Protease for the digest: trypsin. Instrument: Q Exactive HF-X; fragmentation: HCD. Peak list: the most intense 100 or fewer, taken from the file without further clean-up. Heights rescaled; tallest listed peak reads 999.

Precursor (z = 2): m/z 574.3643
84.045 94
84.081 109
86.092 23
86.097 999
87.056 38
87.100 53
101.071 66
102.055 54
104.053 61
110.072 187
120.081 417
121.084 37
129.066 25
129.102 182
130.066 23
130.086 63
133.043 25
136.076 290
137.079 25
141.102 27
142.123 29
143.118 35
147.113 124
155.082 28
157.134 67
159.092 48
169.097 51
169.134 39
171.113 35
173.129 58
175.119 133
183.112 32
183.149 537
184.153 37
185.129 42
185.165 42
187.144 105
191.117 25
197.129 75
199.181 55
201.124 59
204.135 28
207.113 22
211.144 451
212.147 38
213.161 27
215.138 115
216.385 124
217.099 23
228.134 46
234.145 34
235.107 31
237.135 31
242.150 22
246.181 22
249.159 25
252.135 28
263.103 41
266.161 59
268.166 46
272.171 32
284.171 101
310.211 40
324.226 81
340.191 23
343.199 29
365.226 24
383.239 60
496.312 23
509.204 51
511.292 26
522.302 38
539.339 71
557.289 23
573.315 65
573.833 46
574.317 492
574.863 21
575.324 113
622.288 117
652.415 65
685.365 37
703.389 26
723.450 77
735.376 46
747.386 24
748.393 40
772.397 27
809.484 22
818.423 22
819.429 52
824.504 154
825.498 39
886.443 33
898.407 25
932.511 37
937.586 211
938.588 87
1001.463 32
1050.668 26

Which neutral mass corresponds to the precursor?
(m/z − 1.00728) × 2 = 1146.714 Da.

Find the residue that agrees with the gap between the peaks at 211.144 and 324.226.
The gap comes to 113.082. The residue that fits is leucine or isoleucine (L/I), residue mass 113.084.

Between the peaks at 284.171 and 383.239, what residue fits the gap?
Observed difference: 99.068. Matching residue: valine (V). Residue mass: 99.068.

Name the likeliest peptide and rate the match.
  PIITAIGVVHK 0.99

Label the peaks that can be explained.
mz,ion
84.08,immonium K-NH3
86.10,immonium L/I
87.10,immonium L/I isotope
110.07,immonium H
129.10,y1-H2O
130.09,y1-NH3
143.12,int(IG-CO)
147.11,y1
157.13,int(AI-CO)
171.11,int(IG)
183.15,a2
184.15,a2 isotope
185.13,int(AI)
187.14,int(IT-CO)
197.13,int(IT-H2O)
211.14,b2
212.15,b2 isotope
215.14,int(IT)
237.14,int(VH)
242.15,int(AIG)
266.16,y2-H2O
284.17,y2
324.23,b3
343.20,int(TAIG)
383.24,y3
496.31,b5
522.30,y5-NH3
652.42,y6
723.45,y7
824.50,y8
937.59,y9
938.59,y9 isotope
1050.67,y10

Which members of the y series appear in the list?
y1, y2, y3, y6, y7, y8, y9 and y10.